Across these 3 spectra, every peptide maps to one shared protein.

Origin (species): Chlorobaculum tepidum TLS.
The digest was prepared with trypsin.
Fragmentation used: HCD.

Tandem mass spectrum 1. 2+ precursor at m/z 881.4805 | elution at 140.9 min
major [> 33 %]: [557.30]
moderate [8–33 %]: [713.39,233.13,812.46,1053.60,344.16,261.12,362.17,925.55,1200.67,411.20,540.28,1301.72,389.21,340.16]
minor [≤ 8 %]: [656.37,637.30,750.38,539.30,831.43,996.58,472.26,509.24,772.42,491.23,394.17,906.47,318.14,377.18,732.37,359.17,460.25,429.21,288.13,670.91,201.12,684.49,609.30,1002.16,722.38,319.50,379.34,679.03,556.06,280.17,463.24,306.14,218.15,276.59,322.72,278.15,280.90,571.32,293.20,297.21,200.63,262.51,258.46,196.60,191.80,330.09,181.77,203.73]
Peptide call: VTPYTFGALVGVPAGNAK (secure)
Peak assignments: {"201.12": "b2", "218.15": "y2", "233.13": "internal-PY-28", "261.12": "internal-PY", "280.17": "b3-18", "288.13": "internal-TFG-18", "306.14": "internal-TFG", "340.16": "internal-PAGN", "344.16": "internal-TPY-18", "362.17": "internal-TPY", "377.18": "internal-TFGA", "389.21": "y4", "411.20": "internal-PAGNA", "460.25": "y5", "509.24": "internal-PYTF", "540.28": "y6-17", "557.30": "y6", "637.30": "internal-PYTFGA", "656.37": "y7", "713.39": "y8", "772.42": "y16-18^2+", "812.46": "y9", "925.55": "y10", "996.58": "y11", "1053.60": "y12", "1200.67": "y13", "1301.72": "y14"}

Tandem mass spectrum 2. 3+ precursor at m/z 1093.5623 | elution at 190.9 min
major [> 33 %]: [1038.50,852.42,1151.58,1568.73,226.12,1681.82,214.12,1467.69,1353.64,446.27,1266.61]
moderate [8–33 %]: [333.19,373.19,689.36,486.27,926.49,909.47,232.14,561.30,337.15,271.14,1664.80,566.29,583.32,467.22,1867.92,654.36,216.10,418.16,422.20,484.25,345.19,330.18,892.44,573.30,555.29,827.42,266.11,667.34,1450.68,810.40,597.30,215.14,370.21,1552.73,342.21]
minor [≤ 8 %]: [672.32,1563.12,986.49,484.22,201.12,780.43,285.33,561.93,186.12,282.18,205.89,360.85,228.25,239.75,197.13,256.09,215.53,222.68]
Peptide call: VNVGNVTLEPQFLSVLTNSDIWYQDITGR (secure)
Peak assignments: {"186.12": "a2", "197.13": "internal-TL-18", "201.12": "internal-VT", "214.12": "b2", "215.14": "internal-TL", "216.10": "internal-TN", "226.12": "internal-PQ", "232.14": "y2", "271.14": "internal-NVG", "333.19": "y3", "342.21": "a4", "370.21": "b4", "373.19": "internal-PQF", "418.16": "internal-TNSD", "446.27": "y4", "467.22": "b5-17", "484.25": "b5", "486.27": "internal-PQFL", "561.30": "y5", "566.29": "b6-17", "573.30": "internal-PQFLS", "583.32": "b6", "667.34": "b7-17", "672.32": "y6-17", "689.36": "y6", "780.43": "b8-17", "852.42": "y7", "909.47": "b9-17", "926.49": "b9", "1038.50": "y8", "1266.61": "y10", "1353.64": "y11", "1467.69": "y12", "1568.73": "y13", "1664.80": "y14-17", "1681.82": "y14", "1867.92": "y16"}

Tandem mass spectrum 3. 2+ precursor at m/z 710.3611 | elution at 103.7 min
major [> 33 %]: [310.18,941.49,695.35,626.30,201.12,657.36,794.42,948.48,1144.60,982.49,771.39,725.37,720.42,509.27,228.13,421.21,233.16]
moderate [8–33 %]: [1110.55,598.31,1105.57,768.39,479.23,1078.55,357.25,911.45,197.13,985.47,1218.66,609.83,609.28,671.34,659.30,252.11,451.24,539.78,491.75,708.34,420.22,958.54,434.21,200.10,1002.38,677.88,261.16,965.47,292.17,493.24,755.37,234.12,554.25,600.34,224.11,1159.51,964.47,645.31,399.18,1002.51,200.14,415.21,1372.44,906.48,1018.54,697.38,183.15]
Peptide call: LNNHFVWAQYK (secure)
Peak assignments: {"200.10": "internal-AQ", "200.14": "a2", "224.11": "internal-NH-28", "228.13": "b2", "252.11": "internal-NH", "292.17": "y2-18", "310.18": "y2", "399.18": "internal-NHF", "420.22": "y3-18", "421.21": "y3-17", "451.24": "a4", "479.23": "b4", "491.75": "b8^2+", "509.27": "y4", "539.78": "y8^2+", "598.31": "a5", "609.28": "b5-17", "626.30": "b5", "645.31": "y10-17^2+", "695.35": "y5", "697.38": "a6", "708.34": "b6-17", "725.37": "b6", "794.42": "y6", "911.45": "b7", "941.49": "y7", "965.47": "b8-17", "982.49": "b8", "1078.55": "y8", "1110.55": "b9"}

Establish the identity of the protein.
Uncharacterized protein (CT1804, Q8KBI3).

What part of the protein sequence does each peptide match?
VNVGNVTLEPQFLSVLTNSDIWYQDITGR (220-248), VTPYTFGALVGVPAGNAK (256-273), LNNHFVWAQYK (330-340).

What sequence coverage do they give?
That is 58 of 386 residues, so 15%.